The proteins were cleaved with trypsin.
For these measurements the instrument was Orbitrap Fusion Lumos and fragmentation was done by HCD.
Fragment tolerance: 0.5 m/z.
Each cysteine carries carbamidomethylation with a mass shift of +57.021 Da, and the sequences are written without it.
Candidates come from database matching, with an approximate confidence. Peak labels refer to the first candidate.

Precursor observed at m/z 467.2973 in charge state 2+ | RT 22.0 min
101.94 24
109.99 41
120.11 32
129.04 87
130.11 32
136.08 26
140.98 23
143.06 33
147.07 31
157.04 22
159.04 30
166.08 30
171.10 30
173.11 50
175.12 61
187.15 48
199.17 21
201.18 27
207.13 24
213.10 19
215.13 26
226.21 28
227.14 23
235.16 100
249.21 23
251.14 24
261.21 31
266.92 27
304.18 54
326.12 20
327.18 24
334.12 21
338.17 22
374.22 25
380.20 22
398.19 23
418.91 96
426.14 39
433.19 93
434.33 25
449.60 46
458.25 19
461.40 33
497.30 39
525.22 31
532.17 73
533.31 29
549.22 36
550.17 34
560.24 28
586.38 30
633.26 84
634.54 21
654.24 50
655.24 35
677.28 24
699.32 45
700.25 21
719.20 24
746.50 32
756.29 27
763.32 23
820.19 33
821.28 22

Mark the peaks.
147.07 y1 +K
261.21 y2 +N
374.22 y3 +L
586.38 y5 +LV
699.32 y6 +L
418.91 y7++ +H
235.16 b2 +PH
461.40 b4 +LL
560.24 b5 +V
129.04 y1-H2O
207.13 a2
458.25 precursor-H2O++
109.99 immonium H
700.25 y6 isotope

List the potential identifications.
{"PHLLVLNK": "99%"}

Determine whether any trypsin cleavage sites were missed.
No site was missed.

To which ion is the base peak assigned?
m/z 235.16, ion b2, the first 2 residues (PH), charge 1+.

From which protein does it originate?
Mitochondrial ribosome-associated GTPase 1 (MTG1, Q9BT17, Homo sapiens), residues 77 to 84.